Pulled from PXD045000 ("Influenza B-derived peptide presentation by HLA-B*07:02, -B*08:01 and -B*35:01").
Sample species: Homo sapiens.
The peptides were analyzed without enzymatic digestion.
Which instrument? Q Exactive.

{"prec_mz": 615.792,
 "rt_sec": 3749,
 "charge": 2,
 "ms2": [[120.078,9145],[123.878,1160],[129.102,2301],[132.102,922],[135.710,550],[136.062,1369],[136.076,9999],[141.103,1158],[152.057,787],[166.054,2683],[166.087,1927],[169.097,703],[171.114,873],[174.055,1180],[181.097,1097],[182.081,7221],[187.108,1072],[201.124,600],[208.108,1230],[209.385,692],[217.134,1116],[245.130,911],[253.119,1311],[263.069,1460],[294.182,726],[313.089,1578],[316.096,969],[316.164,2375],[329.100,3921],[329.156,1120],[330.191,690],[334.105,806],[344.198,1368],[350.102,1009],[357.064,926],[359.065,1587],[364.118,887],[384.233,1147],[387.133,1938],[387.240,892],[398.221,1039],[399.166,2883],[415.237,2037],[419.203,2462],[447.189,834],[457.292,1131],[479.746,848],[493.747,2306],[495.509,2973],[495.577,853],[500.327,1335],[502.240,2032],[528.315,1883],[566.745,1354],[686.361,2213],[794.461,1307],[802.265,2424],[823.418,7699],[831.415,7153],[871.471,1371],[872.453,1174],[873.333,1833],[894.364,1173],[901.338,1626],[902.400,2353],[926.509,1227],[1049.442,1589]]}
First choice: APFVLTSDM[+15.9949]AY
Chance of being right: 0.99
Calculated monoisotopic mass: 1229.5638 Da
Backbone bonds with an ion: 7 of 10
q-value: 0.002
From protein: Phosphatidylinositol 4-phosphate 3-kinase C2 domain-containing subunit alpha (PIK3C2A, O00443)
Taxon: Homo sapiens
Measured neutral mass: 1229.569 Da
Stretches of unproven order: A1-P2, T6-D8
Interpreted peaks: 120.08 = immonium F, 136.08 = immonium Y, 141.10 = a(2), 169.10 = b(2), 182.08 = y(1), 253.12 = y(2), 316.16 = b(3), 334.11 = int. DM[+15.9949]A, 344.20 = int. PFV, 350.10 = int. SDM[+15.9949], 387.24 = a(4), 415.24 = b(4), 500.33 = a(5), 528.32 = b(5), 831.42 = b(8)